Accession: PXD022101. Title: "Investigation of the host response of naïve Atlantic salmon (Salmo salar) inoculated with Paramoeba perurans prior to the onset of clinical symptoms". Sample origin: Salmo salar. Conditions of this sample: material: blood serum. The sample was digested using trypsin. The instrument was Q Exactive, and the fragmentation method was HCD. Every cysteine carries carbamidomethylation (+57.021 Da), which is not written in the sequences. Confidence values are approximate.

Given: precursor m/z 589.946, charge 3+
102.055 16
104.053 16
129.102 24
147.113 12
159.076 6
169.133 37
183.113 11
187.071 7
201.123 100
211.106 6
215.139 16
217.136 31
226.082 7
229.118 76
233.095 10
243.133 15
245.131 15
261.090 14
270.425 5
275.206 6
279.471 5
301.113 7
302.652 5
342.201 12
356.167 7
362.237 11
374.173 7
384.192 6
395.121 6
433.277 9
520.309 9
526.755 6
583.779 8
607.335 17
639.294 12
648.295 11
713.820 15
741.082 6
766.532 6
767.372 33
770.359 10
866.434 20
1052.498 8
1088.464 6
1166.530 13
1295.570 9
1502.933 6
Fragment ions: {"147.113": "y1 +K", "275.206": "y2 +K", "362.237": "y3 +S", "433.277": "y4 +A", "520.309": "y5 +S", "607.335": "y6 +S", "767.372": "y7 +C", "384.192": "y7^2+", "866.434": "y8 +V", "1052.498": "y10 +GE", "526.755": "y10^2+", "1166.530": "y11 +N", "583.779": "y11^2+", "1295.570": "y12 +E", "648.295": "y12^2+", "713.820": "y13^2+ +M", "770.359": "y14^2+ +L", "229.118": "b2 +VE", "342.201": "b3 +L", "129.102": "y1-H2O", "639.294": "y12-H2O^2+", "211.106": "b2-H2O", "201.123": "a2", "159.076": "SA internal", "187.071": "GE internal", "215.139": "EL-CO internal", "217.136": "LM-CO internal", "233.095": "ME-CO internal", "243.133": "EL internal", "245.131": "LM internal", "261.090": "ME internal", "301.113": "ENG internal", "374.173": "ELM internal", "102.055": "immonium E", "104.053": "immonium M"}
Suggested sequence: VELMENGEVCSSASKK [0.99]
Mods: only the fixed ones; Formula: C71H122N20O28S2; Calculated mass: 1766.8179 Da; Intensity explained: 85%; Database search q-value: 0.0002; Neutral mass: 1766.816 Da; Order not shown by the fragments: V1-E2, G7-E8